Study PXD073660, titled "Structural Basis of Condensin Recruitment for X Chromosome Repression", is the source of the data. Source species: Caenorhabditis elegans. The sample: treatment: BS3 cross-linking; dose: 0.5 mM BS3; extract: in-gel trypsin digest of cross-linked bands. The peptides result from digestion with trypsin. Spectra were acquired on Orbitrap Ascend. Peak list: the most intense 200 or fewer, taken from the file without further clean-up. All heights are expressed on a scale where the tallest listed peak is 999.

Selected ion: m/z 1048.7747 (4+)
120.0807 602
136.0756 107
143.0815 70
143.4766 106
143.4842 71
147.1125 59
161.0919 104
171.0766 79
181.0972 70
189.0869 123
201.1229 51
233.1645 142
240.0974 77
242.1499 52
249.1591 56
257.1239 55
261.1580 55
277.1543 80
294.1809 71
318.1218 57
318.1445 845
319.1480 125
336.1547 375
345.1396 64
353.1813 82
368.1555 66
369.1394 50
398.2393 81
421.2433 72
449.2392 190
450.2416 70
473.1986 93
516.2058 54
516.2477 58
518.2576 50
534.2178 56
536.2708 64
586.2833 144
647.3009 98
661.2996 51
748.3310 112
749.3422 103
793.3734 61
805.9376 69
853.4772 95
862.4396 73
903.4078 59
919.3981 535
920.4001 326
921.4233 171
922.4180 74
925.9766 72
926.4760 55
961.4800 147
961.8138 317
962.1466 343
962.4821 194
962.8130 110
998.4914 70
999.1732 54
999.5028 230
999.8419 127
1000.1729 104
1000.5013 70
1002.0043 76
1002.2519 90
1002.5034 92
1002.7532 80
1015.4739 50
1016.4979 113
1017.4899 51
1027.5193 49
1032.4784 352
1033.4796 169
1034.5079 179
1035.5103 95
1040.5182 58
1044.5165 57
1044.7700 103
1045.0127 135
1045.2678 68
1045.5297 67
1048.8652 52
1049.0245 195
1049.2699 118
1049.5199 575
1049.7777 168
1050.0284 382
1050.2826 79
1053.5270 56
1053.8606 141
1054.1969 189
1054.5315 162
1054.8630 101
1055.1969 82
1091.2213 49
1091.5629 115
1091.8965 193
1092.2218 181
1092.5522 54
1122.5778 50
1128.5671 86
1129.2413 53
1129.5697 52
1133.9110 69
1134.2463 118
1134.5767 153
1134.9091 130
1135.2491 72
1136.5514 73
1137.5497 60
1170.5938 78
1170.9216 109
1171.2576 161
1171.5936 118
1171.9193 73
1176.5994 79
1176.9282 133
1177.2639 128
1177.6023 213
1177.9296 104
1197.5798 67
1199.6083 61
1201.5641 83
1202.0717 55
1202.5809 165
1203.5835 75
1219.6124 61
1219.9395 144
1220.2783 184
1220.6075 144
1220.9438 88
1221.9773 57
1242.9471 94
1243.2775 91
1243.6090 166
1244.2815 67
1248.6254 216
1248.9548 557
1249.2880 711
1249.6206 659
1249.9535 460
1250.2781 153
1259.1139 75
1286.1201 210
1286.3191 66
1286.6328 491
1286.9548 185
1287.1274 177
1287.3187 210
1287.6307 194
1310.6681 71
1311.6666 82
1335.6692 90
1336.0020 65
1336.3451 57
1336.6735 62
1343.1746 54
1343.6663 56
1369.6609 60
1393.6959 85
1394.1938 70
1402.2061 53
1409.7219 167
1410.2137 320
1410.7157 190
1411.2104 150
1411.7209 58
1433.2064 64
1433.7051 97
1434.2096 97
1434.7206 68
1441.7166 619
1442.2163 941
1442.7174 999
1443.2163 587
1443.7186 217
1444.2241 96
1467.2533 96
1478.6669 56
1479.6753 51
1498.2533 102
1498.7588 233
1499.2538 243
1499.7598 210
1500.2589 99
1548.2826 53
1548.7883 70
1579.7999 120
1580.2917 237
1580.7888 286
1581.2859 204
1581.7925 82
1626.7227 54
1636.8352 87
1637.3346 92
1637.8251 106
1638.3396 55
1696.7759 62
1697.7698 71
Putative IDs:
  STFLSEQQLYLPTLGIENKPHVAFEM[+15.9949]GLLGNSGM[+31.9898]FFK | fairly confident
Molecular formula: C191H291N45O57S2
Theoretical neutral mass: 4191.0697 Da
Precursor mass error: +0.0 ppm
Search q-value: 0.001
Neutral mass: 4191.070 Da
Stretches of unproven order: S1-T2, P12-L14, G15-E17, N18-K19, P20-V22, A23-F24, E25-M26, G30-N31, G33-F35
Fragment matches:
mz,ion
147.11,y1
294.18,y2
661.30,y5
748.33,y6
919.40,y8
1032.48,y9
1202.58,y11
1478.67,y13
1696.78,y15
1015.47,y18^2+
1136.55,y20^2+
1286.12,y23^2+
1441.72,y26^2+
961.48,y26^3+
1498.25,y27^2+
999.17,y27^3+
1579.80,y28^2+
1053.53,y28^3+
1091.22,y29^3+
1133.91,y30^3+
1176.60,y31^3+
1219.61,y32^3+
1248.63,y33^3+
1286.32,y34^3+
189.09,b2
336.15,b3
449.24,b4
536.27,b5
793.37,b7
921.42,b8
1034.51,b9
1197.58,b10
1310.67,b11
1016.50,b27^3+
277.15,y2-17
1409.72,y26-64^2+
1433.21,y26-17^2+
171.08,b2-18
318.14,b3-18
518.26,b5-18
647.30,b6-18
161.09,a2
421.24,a4
1044.52,prec-17^4+
201.12,internal LS
233.16,internal FL-28
242.15,internal QL
257.12,internal QQ
261.16,internal FL
345.14,internal SEQ
398.24,internal LLGN
473.20,internal SEQQ
120.08,F immonium
136.08,Y immonium
319.15,b3-18 isotope
450.24,b4 isotope
920.40,y8 isotope
961.81,y26^3+ isotope
962.15,y26^3+ 2nd isotope
962.48,y26^3+ 3rd isotope
1033.48,y9 isotope
1035.51,b9 isotope
1044.77,prec-17^4+ isotope
1045.01,prec-17^4+ 2nd isotope
1045.27,prec-17^4+ 3rd isotope
1053.86,y28^3+ isotope
1054.20,y28^3+ 2nd isotope
1054.53,y28^3+ 3rd isotope
1091.56,y29^3+ isotope
1091.90,y29^3+ 2nd isotope
1092.22,y29^3+ 3rd isotope
1134.25,y30^3+ isotope
1134.58,y30^3+ 2nd isotope
1134.91,y30^3+ 3rd isotope
1176.93,y31^3+ isotope
1177.26,y31^3+ 2nd isotope
1177.60,y31^3+ 3rd isotope
1203.58,y11 isotope
1219.94,y32^3+ isotope
1220.28,y32^3+ 2nd isotope
1220.61,y32^3+ 3rd isotope
1248.95,y33^3+ isotope
1249.29,y33^3+ 2nd isotope
1249.62,y33^3+ 3rd isotope
1286.63,y23^2+ isotope
1287.13,y23^2+ 2nd isotope
1287.63,y23^2+ 3rd isotope
1311.67,b11 isotope
1410.21,y26-64^2+ isotope
1410.72,y26-64^2+ 2nd isotope
1411.21,y26-64^2+ 3rd isotope
1433.71,y26-17^2+ isotope
1434.21,y26-17^2+ 2nd isotope
1434.72,y26-17^2+ 3rd isotope
1442.22,y26^2+ isotope
1442.72,y26^2+ 2nd isotope
1443.22,y26^2+ 3rd isotope
1479.68,y13 isotope
1498.76,y27^2+ isotope
1499.25,y27^2+ 2nd isotope
1499.76,y27^2+ 3rd isotope
1580.29,y28^2+ isotope
1580.79,y28^2+ 2nd isotope
1581.29,y28^2+ 3rd isotope
1697.77,y15 isotope